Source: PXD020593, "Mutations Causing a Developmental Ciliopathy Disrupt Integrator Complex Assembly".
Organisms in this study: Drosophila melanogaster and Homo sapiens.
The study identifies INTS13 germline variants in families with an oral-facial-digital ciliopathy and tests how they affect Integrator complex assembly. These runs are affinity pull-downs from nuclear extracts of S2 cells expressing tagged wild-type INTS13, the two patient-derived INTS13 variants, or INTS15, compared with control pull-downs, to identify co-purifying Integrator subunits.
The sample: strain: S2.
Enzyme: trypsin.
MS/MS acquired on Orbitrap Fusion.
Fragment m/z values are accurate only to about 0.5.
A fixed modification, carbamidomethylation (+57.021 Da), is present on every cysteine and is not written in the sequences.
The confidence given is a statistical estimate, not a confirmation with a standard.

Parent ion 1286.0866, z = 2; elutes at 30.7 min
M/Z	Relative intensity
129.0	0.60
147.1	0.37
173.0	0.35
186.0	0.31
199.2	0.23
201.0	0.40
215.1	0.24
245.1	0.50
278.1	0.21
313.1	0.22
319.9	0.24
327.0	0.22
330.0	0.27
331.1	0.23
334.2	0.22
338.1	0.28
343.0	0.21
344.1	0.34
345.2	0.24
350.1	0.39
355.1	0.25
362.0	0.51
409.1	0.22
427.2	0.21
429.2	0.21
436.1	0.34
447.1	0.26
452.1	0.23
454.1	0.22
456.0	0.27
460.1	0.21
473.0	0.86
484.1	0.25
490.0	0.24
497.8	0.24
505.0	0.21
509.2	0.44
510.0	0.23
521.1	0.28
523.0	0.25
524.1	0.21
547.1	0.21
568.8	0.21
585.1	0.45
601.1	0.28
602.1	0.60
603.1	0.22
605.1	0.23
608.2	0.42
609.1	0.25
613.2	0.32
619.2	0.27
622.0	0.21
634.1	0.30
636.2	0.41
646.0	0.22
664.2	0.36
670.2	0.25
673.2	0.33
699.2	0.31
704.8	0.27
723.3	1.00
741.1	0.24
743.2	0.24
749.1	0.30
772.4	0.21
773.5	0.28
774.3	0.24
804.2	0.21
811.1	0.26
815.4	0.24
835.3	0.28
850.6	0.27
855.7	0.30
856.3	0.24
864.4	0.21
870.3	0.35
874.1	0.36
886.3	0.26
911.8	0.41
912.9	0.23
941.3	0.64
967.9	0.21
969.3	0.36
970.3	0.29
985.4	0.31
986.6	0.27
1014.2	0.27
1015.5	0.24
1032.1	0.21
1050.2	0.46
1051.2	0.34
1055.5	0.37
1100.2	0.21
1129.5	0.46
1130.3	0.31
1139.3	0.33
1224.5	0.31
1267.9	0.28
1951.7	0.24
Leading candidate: TALSTFSNDGTDTMSTAFSISSAMK, 90%
Modifications: none
Molecular formula: C107H171N27O42S2
Calculated monoisotopic mass: 2570.1516 Da
Bonds covered: 10 of 24
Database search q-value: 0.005
Stretches of unproven order: T1-A2, L3-M14, S15-T16, S22-A23
What each peak is:
mz,ion
129.0,y1-H2O
147.1,y1
173.0,b2
278.1,y2
355.1,b4-H2O
436.1,y4
523.0,y5
619.2,y6-NH3
636.2,y6
723.3,y7
870.3,y8
941.3,y9
1129.5,y11